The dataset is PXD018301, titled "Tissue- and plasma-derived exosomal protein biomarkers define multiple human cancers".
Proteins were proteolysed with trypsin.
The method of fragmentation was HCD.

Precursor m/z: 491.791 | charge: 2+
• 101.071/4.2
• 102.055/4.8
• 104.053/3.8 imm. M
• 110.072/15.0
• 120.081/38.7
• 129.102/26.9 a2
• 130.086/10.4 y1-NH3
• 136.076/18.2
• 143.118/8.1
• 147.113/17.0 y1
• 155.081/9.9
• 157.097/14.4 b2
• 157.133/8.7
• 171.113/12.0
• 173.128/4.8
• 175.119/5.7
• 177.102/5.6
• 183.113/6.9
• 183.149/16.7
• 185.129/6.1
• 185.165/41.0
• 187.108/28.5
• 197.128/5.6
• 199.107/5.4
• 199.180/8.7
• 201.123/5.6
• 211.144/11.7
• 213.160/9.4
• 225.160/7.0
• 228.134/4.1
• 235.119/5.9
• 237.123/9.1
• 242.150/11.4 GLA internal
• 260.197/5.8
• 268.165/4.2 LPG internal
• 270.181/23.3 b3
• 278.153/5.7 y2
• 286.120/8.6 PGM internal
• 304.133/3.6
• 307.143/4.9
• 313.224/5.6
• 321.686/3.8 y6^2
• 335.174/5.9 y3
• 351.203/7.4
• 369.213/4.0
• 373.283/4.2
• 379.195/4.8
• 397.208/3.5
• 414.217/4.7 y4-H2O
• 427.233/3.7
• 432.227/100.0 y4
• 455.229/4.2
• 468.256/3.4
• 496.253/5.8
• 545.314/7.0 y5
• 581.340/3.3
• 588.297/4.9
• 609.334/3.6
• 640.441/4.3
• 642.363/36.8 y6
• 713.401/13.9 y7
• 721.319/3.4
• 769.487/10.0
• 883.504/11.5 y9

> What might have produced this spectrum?
- VGLAPLPGMK - very strong